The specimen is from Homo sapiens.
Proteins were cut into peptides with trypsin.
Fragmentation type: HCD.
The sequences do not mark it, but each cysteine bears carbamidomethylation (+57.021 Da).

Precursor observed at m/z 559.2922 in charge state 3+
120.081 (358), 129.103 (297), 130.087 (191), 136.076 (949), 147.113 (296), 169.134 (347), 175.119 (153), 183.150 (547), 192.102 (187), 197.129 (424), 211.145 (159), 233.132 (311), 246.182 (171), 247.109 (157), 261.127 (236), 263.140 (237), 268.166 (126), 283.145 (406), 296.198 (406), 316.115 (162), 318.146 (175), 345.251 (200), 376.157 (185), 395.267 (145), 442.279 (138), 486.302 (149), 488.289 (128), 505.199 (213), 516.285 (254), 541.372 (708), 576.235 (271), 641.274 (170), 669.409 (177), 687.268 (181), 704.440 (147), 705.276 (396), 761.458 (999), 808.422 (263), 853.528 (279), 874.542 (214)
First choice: M(ox)IDEAEPLGYPVVVK, probability 99%
Modifications: oxidation on M1 | Calculated mass: 1674.8539 Da | Mass error: +0.5 ppm | Matched intensity: 72% | Bond coverage: 12 of 14 | Protein: N-acetylaspartylglutamate synthase A (RIMKLA, Q8IXN7) | Taxon: Homo sapiens | Precursor neutral mass: 1674.855 Da | Residues whose order the peaks leave open: M1-I2, P11-V12
Fragment annotation: y1-18 at 129.103, y1-17 at 130.087, immonium Y at 136.076, y1 at 147.113, internal-PL-28 at 183.150, b2-64 at 197.129, internal-PL at 211.145, a2 at 233.132, y2 at 246.182, b2 at 261.127, internal-PLG at 268.166, internal-PVV at 296.198, internal-DEA at 316.115, internal-GYP at 318.146, y3 at 345.251, b3 at 376.157, internal-PVVV at 395.267, y9^2+ at 486.302, b4 at 505.199, y5 at 541.372, b5 at 576.235, b6-18 at 687.268, y6 at 704.440, b6 at 705.276, y7 at 761.458, y8 at 874.542